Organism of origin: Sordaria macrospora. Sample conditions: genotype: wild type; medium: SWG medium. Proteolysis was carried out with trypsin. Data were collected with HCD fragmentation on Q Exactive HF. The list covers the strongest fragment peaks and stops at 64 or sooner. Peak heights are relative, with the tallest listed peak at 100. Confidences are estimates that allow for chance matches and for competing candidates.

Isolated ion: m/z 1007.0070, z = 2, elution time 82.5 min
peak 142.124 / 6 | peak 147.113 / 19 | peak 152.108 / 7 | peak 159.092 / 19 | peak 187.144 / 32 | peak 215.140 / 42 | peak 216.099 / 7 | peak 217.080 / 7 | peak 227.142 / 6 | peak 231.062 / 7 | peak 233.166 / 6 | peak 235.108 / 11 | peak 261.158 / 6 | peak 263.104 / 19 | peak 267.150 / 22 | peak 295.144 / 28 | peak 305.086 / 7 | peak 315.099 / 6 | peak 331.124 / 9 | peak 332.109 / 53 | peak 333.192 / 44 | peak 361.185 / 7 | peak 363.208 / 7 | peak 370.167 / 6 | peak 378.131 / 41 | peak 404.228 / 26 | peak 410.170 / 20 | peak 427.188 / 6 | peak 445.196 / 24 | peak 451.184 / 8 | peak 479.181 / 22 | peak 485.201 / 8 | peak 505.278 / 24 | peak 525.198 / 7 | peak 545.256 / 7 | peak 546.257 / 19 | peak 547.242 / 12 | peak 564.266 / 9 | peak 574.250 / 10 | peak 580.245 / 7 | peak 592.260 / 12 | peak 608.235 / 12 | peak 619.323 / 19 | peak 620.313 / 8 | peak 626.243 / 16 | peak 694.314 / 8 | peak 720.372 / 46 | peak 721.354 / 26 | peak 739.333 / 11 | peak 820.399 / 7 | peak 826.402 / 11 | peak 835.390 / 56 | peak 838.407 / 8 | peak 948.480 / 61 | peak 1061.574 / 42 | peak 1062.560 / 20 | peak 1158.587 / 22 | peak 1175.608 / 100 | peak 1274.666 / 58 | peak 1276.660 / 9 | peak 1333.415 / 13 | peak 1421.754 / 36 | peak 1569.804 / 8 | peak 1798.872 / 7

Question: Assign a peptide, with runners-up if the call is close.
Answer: LTN[+0.9840]DFFVNLLDTNTAWK
Posterior probability: 0.98

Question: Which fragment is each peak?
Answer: {"y1": 147.113, "Imm-W": 159.092, "a2": 187.144, "b2": 215.140, "TN internal": 216.099, "TN[+0.9840] internal": 217.080, "N[+0.9840]D internal": 231.062, "DF-CO internal": 235.108, "DF internal": 263.104, "FF-CO internal": 267.150, "FF internal": 295.144, "DTN internal": 331.124, "TN[+0.9840]D internal": 332.109, "y2": 333.192, "FVN internal": 361.185, "N[+0.9840]DF internal": 378.131, "y3": 404.228, "DFF internal": 410.170, "b4-H2O": 427.188, "b4": 445.196, "TN[+0.9840]DF internal": 479.181, "y4": 505.278, "N[+0.9840]DFF internal": 525.198, "a5": 564.266, "b5-H2O": 574.250, "b5": 592.260, "y5": 619.323, "y6": 720.372, "b6": 739.333, "b7-H2O": 820.399, "y7": 835.390, "b7": 838.407, "y8": 948.480, "y9": 1061.574, "y10-NH3": 1158.587, "y10": 1175.608, "y11": 1274.666, "y12": 1421.754, "y15": 1798.872}

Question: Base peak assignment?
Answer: The peak at m/z 1175.608 is assigned to y10, which represents the last 10 residues (NLLDTNTAWK), charge 1+.

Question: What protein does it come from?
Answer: Catalase-peroxidase (katG, A0A8S8ZXI8), residues 617 to 633.